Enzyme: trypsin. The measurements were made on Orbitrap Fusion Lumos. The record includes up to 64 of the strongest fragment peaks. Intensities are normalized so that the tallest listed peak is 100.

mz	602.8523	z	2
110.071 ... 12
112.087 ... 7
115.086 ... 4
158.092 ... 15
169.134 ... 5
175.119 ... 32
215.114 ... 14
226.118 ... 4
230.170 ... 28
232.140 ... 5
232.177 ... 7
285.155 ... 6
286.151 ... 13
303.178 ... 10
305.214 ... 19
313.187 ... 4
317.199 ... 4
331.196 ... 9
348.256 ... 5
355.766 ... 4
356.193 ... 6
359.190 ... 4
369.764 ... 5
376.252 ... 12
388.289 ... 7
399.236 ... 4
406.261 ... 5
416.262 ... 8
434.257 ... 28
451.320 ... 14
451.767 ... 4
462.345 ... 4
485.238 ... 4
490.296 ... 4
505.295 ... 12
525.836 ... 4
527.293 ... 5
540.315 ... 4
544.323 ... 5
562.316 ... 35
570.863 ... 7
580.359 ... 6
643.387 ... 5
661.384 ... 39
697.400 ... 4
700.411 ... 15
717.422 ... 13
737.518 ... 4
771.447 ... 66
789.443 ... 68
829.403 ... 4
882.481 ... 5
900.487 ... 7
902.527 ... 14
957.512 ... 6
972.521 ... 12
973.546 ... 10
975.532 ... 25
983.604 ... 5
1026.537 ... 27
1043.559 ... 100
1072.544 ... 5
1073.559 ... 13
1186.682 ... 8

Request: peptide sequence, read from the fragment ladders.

A neutral mass of 1203.690 Da follows from the precursor at m/z 602.8523 with charge 2+.

y ions, from the C-terminus, starting at water plus a proton (19.018):
y1 175.119: +156.101 = R
y2 232.140: +57.021 = G
y3 303.178: +71.038 = A
y4 416.262: +113.084 = L/I
y5 544.323: +128.061 = Q
y6 643.387: +99.064 = V
y7 700.411: +57.024 = G
y8 771.447: +71.036 = A
What is left from the last y ion to MH+: 433.25 = E with the terminal +304.21

The b ladder begins at 1.007 (a proton) and is read from the N-terminus:
b1 434.257: +433.250 = E with the terminal +304.21
b2 505.295: +71.038 = A
b3 562.316: +57.021 = G
b4 661.384: +99.068 = V
b5 789.443: +128.059 = Q
b6 902.527: +113.084 = L/I
Interval from the last b ion to the full peptide (MH+ less H2O): 284.16 = a gap, perhaps Q + R

Record: peptide (+304.21)-EAGVQIAGR, matched; mass 1203.690 Da, calculated. The ladders do not distinguish L from I.

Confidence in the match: confident
Marked peaks:
175.119 y1
232.140 y2
303.178 y3
416.262 y4
544.323 y5
643.387 y6
700.411 y7
771.447 y8
434.257 b1
505.295 b2
562.316 b3
661.384 b4
789.443 b5
902.527 b6
158.092 y1-NH3
215.114 y2-NH3
286.151 y3-NH3
399.236 y4-NH3
527.293 y5-NH3
406.261 a1
285.155 int(GVQ)
313.187 int(QIA)
356.193 int(AGVQ)
112.087 immonium R-NH3
305.214 intact tag